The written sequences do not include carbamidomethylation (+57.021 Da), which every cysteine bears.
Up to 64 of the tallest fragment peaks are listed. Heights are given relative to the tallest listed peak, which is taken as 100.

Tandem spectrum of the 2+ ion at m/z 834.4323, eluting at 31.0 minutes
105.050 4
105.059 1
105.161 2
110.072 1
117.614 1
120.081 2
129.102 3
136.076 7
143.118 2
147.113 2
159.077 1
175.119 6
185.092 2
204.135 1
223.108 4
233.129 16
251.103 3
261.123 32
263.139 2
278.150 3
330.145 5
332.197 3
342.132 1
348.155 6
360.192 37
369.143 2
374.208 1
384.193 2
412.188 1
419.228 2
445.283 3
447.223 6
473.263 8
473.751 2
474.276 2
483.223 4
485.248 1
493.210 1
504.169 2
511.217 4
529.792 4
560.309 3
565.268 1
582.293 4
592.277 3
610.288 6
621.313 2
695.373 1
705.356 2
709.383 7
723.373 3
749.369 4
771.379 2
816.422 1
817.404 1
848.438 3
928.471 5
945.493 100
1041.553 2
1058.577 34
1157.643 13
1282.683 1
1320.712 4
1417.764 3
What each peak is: 136.076 (Imm-Y) | 159.077 (internal TG) | 175.119 (y(1)) | 185.092 (internal SP) | 223.108 (a(2)) | 233.129 (internal PY-CO) | 251.103 (b(2)) | 261.123 (internal PY) | 263.139 (internal YV) | 330.145 (b(3)-H2O) | 348.155 (b(3)) | 360.192 (internal PYV) | 447.223 (internal SPYV) | 483.223 (a(4)) | 493.210 (b(4)-H2O) | 511.217 (b(4)) | 529.792 (y(9)++) | 582.293 (a(5)) | 592.277 (b(5)-H2O) | 610.288 (b(5)) | 621.313 (y(5)) | 695.373 (a(6)) | 705.356 (b(6)-H2O) | 709.383 (y(12)++) | 723.373 (b(6)) | 749.369 (y(6)) | 848.438 (y(7)) | 928.471 (y(8)-NH3) | 945.493 (y(8)) | 1041.553 (y(9)-NH3) | 1058.577 (y(9)) | 1157.643 (y(10)) | 1320.712 (y(11)) | 1417.764 (y(12))
Sequence: YSPYVLPVQCTGKR
Probability correct: 99%
Mods: only the fixed ones
Elemental formula: C75H118N20O21S
Calculated mass: 1666.8501 Da
Matched intensity: 84%
Bond coverage: 9 of 13
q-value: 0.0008

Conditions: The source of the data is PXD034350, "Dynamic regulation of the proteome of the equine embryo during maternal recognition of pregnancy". Sample source (organism): Equus caballus. The study examines how the proteome and transcriptome of the equine embryo change during maternal recognition of pregnancy. Embryos were collected by uterine flushing from mares on days 10 to 13 after ovulation, and proteins were compared mainly between small (≤5 mm) and large (≥7 mm) embryos. Sample details: material: embryo (conceptus). Protease used: trypsin. The measurements used Q Exactive HF as the mass spectrometer and HCD for fragmentation.